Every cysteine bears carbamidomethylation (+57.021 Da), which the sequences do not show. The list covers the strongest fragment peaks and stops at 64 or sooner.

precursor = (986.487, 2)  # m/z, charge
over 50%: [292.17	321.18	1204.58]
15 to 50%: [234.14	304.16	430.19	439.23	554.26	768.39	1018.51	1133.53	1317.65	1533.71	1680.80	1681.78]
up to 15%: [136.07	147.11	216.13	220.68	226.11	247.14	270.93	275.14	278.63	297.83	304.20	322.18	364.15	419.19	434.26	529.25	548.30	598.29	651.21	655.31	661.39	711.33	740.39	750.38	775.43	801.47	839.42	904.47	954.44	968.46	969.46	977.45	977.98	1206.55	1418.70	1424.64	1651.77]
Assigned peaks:
m/z 136.07: Imm-Y
m/z 147.11: y1
m/z 216.13: y2-H2O
m/z 234.14: y2
m/z 275.14: b2-NH3
m/z 292.17: b2
m/z 321.18: y3
m/z 364.15: internal-FDT
m/z 434.26: y4
m/z 439.23: b3
m/z 548.30: y5
m/z 554.26: b4
m/z 655.31: b5
m/z 661.39: y6
m/z 750.38: b6-H2O
m/z 768.39: b6
m/z 775.43: y7
m/z 839.42: b7
m/z 904.47: y8
m/z 954.44: b8
m/z 977.98: parent-NH3^2
m/z 1018.51: y9
m/z 1133.53: y10
m/z 1204.58: y11
m/z 1317.65: y12
m/z 1418.70: y13
m/z 1424.64: b12
m/z 1533.71: y14
m/z 1651.77: b14
m/z 1680.80: y15
Best match: YKFDTIADNENLNISSK
Est. probability: 0.99
Formula: C86H134N22O31 | Cleavages seen: 15 of 16 | Source protein: Membrane protein insertase YidC (yidC, P65625) | Species: Escherichia coli

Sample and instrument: The biological material was derived from Escherichia coli. Recorded for this sample: strain: K-12; material: cell pellet; medium: M9 minimal medium with glucose. The protease used was trypsin. Setup: Q Exactive Plus, HCD.